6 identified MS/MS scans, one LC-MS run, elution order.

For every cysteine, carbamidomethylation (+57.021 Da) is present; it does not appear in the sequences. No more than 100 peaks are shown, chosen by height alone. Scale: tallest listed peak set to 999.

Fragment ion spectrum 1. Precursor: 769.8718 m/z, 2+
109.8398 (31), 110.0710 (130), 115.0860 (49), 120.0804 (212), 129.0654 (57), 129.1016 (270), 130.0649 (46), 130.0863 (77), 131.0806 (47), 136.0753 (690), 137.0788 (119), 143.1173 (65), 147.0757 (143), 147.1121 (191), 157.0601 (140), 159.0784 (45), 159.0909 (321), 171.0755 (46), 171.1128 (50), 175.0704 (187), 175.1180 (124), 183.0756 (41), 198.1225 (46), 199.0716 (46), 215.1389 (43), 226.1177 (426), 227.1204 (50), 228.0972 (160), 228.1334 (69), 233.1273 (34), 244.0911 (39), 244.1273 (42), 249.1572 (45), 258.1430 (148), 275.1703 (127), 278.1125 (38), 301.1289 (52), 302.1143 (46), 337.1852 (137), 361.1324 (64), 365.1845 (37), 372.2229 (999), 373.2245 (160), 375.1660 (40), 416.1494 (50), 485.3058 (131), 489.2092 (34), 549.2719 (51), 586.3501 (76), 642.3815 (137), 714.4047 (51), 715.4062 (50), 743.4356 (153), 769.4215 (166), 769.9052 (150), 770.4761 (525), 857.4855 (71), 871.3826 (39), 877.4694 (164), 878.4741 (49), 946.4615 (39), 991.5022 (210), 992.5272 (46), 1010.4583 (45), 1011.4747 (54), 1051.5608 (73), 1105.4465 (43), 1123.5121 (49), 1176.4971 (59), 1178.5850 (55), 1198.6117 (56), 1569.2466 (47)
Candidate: SSADWNYQTLPQK with an M+1 precursor
Probability: 99%
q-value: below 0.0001
Peak identities:
y1-H2O 129.10
y1-NH3 130.09
Y immonium 136.08
Y immonium+i 137.08
a2 147.08
y1 147.11
b2-H2O 157.06
W immonium 159.09
b2 175.07
internal PQ-CO 198.12
internal TL 215.14
internal PQ 226.12
internal PQ+i 227.12
b3-H2O 228.10
y2-NH3 258.14
y2 275.17
internal NY 278.11
internal WN 301.13
b4 361.13
y3 372.22
y3+i 373.22
y4 485.31
y5 586.35
y6 714.40
y6+i 715.41
y7 877.47
y7+i 878.47
y8 991.50

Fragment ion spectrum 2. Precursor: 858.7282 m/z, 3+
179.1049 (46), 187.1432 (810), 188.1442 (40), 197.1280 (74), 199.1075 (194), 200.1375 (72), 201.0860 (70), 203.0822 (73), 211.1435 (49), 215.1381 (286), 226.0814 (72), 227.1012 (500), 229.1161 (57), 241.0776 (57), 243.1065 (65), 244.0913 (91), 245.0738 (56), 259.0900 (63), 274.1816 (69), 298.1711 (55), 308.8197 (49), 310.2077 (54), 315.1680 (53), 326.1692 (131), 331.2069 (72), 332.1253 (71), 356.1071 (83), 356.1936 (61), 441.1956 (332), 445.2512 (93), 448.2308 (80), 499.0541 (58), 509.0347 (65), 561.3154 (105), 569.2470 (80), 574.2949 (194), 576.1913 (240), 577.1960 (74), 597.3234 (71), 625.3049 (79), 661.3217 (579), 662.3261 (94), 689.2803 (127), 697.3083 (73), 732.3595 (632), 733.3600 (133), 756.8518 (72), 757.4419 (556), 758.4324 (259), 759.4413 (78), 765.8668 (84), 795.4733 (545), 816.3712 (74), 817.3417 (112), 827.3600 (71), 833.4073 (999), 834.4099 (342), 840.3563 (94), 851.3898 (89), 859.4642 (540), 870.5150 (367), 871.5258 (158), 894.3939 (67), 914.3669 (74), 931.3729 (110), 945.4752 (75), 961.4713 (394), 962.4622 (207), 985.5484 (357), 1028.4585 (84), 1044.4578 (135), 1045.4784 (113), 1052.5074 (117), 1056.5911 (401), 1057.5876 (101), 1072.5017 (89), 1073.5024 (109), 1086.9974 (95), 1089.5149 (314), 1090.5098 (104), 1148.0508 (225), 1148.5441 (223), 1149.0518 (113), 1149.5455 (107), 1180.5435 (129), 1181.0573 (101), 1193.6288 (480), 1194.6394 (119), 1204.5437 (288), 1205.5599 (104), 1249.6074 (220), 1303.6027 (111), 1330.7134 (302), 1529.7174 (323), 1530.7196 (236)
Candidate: MAEEDIQNLPEVDQQTASENGVR with an M+1 precursor
Probability: 99%
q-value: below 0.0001; Organism: Mytilus edulis
Peak identities:
b2 203.08
y2 274.18
internal PEV 326.17
y3 331.21
b3 332.13
internal IQN 356.19
internal PEVD 441.20
y4 445.25
y5 574.29
b5 576.19
b5+i 577.20
y6 661.32
y6+i 662.33
b6 689.28
internal PEVDQQ 697.31
y7 732.36
y7+i 733.36
y14-NH3^2 756.85
y8-NH3 816.37
b7 817.34
y8 833.41
y8+i 834.41
b8-NH3 914.37
b8 931.37
y9 961.47
b9 1044.46
y10-NH3 1072.50
y10-NH3+i 1073.50
y10 1089.51
y10+i 1090.51
y11 1204.54
y12 1303.60
y14 1529.72
y14+i 1530.72

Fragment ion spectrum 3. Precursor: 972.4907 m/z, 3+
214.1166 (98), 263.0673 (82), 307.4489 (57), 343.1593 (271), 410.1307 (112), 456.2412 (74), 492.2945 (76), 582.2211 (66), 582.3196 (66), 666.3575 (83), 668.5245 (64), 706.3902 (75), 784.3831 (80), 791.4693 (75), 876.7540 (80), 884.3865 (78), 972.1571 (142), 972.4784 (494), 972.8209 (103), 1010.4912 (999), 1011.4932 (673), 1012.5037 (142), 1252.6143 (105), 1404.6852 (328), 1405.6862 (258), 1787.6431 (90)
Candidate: NVELLHIHTEGPGTYNKPEYEGIFR with an M+2 precursor
Probability: 90%
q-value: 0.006
Peak identities:
b2 214.12
b3 343.16
b4 456.24
y4 492.29
b6 706.39
y6 784.38
y8 1010.49
y8+i 1011.49
y8+2i 1012.50
y10 1252.61

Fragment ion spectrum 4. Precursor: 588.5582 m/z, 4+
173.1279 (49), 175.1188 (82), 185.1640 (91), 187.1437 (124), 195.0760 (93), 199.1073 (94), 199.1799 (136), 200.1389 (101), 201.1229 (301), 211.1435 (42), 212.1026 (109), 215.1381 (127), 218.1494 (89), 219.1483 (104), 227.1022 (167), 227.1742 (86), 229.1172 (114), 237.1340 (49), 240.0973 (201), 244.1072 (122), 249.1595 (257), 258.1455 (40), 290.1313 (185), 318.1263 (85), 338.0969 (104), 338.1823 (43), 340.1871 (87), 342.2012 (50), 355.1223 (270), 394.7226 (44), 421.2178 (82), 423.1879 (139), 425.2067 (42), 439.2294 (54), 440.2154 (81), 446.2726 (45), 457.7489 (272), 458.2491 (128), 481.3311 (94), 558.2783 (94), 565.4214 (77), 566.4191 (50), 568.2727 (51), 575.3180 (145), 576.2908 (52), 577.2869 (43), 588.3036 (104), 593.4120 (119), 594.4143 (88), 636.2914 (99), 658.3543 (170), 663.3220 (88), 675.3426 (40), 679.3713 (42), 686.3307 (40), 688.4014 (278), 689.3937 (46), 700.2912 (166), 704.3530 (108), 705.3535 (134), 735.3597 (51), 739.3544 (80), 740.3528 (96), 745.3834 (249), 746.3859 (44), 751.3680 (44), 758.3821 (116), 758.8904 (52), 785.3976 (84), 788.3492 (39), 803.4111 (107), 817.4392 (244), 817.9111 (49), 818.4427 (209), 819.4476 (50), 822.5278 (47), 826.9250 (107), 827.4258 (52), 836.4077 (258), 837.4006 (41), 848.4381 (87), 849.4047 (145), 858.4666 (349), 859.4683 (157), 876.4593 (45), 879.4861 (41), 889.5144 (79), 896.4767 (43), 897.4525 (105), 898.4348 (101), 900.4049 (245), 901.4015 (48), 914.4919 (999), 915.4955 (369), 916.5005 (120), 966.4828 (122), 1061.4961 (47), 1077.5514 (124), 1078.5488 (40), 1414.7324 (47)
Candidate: EQDIIVHTLSHYPELNNSIK with an M+1 precursor
Probability: 99%
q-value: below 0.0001
Peak identities:
b2-H2O 240.10
internal VHT 338.18
internal PEL 340.19
internal DII 342.20
b3-H2O 355.12
internal HTLS 439.23
y8^2 457.75
y8^2+i 458.25
y5-NH3 558.28
internal PELNN 568.27
y5 575.32
precursor^4 588.30
y6 688.40
b19^3 735.36
y13^2 758.38
y13^2+i 758.89
y7 817.44
y14-H2O^2 817.91
y7+i 818.44
y7+2i 819.45
y14^2 826.93
y14^2+i 827.43
y15^2 876.46
y8-H2O 896.48
y8-NH3 897.45
y8 914.49
y8+i 915.50
y8+2i 916.50
y9 1077.55
y9+i 1078.55
y12 1414.73

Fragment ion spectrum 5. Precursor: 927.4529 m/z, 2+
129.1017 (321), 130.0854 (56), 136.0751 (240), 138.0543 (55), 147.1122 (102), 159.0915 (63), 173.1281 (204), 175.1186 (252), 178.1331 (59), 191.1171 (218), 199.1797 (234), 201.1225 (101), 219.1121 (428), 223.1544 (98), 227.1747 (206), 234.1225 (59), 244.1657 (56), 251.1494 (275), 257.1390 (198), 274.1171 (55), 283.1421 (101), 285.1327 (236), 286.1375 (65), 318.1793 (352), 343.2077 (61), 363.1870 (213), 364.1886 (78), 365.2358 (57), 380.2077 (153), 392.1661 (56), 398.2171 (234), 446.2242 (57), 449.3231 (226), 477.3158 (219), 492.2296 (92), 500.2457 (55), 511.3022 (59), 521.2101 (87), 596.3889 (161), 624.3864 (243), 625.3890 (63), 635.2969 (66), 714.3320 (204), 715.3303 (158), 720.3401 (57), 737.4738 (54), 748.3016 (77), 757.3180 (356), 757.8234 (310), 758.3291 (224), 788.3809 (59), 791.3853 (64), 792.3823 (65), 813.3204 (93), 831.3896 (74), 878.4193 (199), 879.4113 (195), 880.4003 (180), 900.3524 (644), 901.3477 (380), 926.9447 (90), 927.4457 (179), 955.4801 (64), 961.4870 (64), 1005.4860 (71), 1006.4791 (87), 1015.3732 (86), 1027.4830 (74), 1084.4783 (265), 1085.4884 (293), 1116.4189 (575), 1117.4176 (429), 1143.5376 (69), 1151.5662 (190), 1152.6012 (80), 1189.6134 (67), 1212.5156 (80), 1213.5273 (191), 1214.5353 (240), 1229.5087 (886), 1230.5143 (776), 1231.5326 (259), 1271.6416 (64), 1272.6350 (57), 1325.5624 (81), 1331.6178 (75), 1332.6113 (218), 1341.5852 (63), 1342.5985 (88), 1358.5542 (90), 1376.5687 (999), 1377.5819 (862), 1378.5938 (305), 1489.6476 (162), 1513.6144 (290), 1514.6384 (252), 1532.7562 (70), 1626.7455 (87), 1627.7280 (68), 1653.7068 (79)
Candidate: ILLHFLTDSYEECGR with an M+1 precursor
Probability: 99%
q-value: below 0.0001; Organism: Mytilus edulis
Peak identities:
Y immonium 136.08
y1 175.12
a2 199.18
b2 227.17
y3 392.17
internal LHF 398.22
a4 449.32
b4 477.32
internal LLHF 511.30
y4 521.21
a5 596.39
b5 624.39
b5+i 625.39
b6 737.47
y12-H2O^2 748.30
y12^2 757.32
y12^2+i 757.82
y12^2+2i 758.33
y6 813.32
y7 900.35
y7+i 901.35
precursor^2 926.94
precursor^2+i 927.45
y8 1015.37
y9 1116.42
y9+i 1117.42
y10 1229.51
y10+i 1230.51
y11-H2O 1358.55
y11 1376.57
y11+i 1377.58
y11+2i 1378.59
y12 1513.61

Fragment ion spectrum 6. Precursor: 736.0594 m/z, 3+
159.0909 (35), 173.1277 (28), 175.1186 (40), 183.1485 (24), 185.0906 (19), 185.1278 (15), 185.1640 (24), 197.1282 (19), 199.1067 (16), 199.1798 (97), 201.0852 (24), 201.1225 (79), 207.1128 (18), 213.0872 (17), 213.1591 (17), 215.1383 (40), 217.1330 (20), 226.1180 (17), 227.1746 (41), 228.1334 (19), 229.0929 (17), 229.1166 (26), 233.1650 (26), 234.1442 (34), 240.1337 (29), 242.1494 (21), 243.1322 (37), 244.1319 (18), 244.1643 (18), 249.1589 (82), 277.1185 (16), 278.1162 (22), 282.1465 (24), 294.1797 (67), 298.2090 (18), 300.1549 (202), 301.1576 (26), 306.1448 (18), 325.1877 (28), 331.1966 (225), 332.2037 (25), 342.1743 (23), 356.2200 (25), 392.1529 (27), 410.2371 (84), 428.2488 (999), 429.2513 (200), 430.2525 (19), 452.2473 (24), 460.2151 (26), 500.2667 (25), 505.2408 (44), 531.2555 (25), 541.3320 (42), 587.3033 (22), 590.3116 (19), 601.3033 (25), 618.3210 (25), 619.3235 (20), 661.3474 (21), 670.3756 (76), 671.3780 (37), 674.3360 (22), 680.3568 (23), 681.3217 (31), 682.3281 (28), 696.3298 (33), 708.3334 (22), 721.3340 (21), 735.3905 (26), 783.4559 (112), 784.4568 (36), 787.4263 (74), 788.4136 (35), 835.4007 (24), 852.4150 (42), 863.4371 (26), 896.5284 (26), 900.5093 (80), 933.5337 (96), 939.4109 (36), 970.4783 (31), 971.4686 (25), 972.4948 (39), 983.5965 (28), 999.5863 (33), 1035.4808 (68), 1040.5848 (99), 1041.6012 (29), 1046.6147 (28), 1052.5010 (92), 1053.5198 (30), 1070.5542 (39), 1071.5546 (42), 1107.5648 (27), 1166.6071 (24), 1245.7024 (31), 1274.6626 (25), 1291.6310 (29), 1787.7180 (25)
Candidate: LYNNISFAELGSLLEIPPSK with an M+1 precursor
Probability: 90%
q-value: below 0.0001; Organism: Mytilus edulis
Peak identities:
internal IS-CO 173.13
internal PS 185.09
internal LL-CO 199.18
internal AE 201.09
internal IS 201.12
internal EL-CO 215.14
internal LL 227.17
internal NI 228.13
internal NN 229.09
y2 234.14
internal EL 243.13
a2 249.16
internal ELG 300.15
internal ELG+i 301.16
internal SFA 306.14
y3 331.20
internal NNI 342.17
internal YNN 392.15
y4-H2O 410.24
y4 428.25
y4+i 429.25
y4+2i 430.25
b4 505.24
y5 541.33
b5-NH3 601.30
b5 618.32
b5+i 619.32
y6 670.38
y6+i 671.38
y7 783.46
y7+i 784.46
b7-NH3 835.40
b7 852.42
b9-NH3 1035.48
y10 1040.58
b9 1052.50
b12-H2O 1291.63

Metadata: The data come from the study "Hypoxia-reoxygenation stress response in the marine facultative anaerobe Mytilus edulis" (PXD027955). Material from Mytilus edulis was analysed. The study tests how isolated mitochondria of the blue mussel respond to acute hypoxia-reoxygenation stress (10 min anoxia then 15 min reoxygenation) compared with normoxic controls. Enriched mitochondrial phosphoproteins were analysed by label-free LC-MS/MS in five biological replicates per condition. Protease: trypsin. The instrument was Q Exactive.